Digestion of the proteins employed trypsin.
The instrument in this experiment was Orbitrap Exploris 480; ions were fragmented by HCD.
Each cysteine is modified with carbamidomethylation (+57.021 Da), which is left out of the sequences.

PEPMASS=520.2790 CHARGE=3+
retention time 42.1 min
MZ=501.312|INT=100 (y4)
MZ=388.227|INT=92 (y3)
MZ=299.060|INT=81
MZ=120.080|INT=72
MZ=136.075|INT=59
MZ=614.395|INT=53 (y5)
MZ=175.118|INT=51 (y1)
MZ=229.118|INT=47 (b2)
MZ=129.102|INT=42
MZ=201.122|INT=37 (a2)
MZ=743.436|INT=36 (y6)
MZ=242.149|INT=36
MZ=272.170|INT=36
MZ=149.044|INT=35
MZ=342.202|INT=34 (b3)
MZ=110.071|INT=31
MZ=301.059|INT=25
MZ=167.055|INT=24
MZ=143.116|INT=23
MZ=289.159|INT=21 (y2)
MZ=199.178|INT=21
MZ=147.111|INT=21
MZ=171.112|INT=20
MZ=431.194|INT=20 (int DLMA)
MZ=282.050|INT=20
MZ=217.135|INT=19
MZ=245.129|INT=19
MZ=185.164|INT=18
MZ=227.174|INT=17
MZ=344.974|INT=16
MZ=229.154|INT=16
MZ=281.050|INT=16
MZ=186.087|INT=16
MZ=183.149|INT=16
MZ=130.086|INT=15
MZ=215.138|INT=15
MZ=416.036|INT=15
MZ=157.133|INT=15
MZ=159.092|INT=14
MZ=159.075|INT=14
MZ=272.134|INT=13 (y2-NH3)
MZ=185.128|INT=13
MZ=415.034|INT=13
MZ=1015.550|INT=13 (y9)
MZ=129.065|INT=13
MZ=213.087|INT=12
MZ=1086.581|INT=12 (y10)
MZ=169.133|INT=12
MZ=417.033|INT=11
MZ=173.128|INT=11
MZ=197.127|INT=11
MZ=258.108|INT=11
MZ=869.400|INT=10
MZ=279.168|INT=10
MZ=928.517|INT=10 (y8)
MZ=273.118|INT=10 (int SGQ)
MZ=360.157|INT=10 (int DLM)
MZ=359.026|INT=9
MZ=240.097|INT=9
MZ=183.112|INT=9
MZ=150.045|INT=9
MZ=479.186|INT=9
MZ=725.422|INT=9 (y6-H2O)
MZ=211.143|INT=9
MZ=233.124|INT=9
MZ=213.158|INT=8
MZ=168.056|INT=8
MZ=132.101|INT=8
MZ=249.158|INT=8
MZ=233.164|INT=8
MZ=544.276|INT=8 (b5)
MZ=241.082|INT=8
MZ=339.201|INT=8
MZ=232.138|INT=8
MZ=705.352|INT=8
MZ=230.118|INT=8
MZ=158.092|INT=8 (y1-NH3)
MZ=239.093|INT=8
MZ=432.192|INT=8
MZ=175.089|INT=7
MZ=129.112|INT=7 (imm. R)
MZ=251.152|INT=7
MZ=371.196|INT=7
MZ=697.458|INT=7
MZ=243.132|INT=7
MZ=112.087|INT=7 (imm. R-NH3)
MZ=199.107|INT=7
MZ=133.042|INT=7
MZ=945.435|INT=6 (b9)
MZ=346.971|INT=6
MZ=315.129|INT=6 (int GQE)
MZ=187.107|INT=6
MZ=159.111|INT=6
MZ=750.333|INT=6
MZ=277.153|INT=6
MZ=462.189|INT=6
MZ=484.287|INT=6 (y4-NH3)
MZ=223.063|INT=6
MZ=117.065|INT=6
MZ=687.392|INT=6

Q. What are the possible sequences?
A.
1. IDLMASGQELIVNR	0.99

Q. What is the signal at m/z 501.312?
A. mz=501.312; ion=y4; description=the last 4 residues (IVNR), charge 1+

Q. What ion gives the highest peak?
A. Assignment for m/z 501.312: y4, i.e. the last 4 residues (IVNR), charge 1+.

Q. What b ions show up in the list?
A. b2, b3, b5 and b9.

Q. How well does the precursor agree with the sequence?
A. The error is -2.1 ppm, given a calculated m/z of 520.2801.